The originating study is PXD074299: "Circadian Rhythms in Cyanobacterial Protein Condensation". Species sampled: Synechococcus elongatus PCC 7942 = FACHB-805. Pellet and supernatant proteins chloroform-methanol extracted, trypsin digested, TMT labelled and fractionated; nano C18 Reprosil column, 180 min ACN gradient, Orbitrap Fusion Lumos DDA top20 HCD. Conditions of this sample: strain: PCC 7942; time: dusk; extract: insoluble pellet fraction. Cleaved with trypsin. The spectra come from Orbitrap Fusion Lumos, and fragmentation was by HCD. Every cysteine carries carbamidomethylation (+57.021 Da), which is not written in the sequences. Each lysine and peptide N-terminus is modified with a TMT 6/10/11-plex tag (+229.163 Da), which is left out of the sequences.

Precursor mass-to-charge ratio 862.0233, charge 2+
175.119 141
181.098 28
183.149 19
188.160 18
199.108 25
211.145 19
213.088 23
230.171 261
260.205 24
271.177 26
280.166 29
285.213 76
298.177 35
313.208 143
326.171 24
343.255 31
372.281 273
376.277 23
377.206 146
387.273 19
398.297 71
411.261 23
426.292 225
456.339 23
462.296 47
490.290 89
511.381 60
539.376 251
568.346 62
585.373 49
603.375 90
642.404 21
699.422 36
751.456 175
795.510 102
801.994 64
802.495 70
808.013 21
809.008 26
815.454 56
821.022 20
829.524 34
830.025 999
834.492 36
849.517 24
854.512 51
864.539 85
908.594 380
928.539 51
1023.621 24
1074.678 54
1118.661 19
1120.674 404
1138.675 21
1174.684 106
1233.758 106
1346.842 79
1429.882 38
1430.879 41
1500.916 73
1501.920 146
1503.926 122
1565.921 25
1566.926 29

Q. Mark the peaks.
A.
175.119: y1 +R
387.273: y3 +VI
585.373: y5 +PT
795.510: y7 +PL
908.594: y8 +L
1023.621: y9 +D
1120.674: y10 +P
1233.758: y11 +L
1346.842: y12 +I
377.206: b1 +M(ox)
490.290: b2 +I
603.375: b3 +L
815.454: b5 +PD
928.539: b6 +L
1138.675: b8 +PL
271.177: y2-NH3
568.346: y5-NH3
426.292: b2-CH4SO
539.376: b3-CH4SO
751.456: b5-CH4SO
864.539: b6-CH4SO
1074.678: b8-CH4SO
462.296: a2
830.025: p-CH4SO^2
280.166: int(PTV-H2O)
298.177: int(PTV)
326.171: int(LPD)
411.261: int(LPTV)
230.171: whole tag

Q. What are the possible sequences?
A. M(ox)ILPDLPLPTVIR [0.99]

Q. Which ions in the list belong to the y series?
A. y1, y3, y5, y7, y8, y9, y10, y11 and y12.

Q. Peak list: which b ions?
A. b1, b2, b3, b5, b6 and b8.

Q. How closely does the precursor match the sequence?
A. Computed m/z 862.0231, giving +0.2 ppm error.

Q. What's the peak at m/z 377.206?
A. m/z 377.206 represents b1, namely the first residue (M), charge 1+.